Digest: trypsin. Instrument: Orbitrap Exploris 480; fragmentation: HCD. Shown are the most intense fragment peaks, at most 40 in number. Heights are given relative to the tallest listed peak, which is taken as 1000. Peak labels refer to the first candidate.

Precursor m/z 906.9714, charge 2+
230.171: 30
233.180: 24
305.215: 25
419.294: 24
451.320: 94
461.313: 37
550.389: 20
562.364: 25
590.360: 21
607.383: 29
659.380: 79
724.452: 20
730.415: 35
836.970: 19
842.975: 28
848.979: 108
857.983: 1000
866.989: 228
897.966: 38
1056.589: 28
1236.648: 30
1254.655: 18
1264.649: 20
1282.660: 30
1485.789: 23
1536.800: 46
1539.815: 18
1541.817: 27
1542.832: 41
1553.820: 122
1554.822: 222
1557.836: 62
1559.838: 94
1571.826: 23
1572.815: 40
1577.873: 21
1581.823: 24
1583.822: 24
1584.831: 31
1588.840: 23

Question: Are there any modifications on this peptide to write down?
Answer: Yes, a TMTpro tag on the N-terminus, phosphorylation on S3 and a TMTpro tag on K11.

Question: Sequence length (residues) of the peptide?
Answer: 11 amino acid residues.

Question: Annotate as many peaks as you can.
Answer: 451.320: y1 +K(tmtpro) | 550.389: y2 +V | 724.452: y4 +SS | 1056.589: y8 | 461.313: b1 +(tmtpro)-R | 590.360: b2 +E | 1254.655: y10-H3PO4 | 659.380: b3-H3PO4 | 730.415: b4-H3PO4 | 1264.649: b10-H3PO4 | 562.364: a2 | 857.983: precursor-H3PO4++ | 897.966: precursor-H2O++ | 305.215: intact tag

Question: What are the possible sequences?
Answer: (tmtpro)-RES(ph)ASSSSSVK(tmtpro)
Confidence: 95%
Could also be: none in contention

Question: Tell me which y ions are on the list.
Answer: y1, y2, y4 and y8.

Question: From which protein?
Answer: DNA methyltransferase 1-associated protein 1 (DMAP1, Q9NPF5), residues 452 to 462.

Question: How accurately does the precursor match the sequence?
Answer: Since the calculated m/z is 906.9711, the error works out to +0.4 ppm.

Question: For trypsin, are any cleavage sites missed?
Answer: Missed after R1; count 1.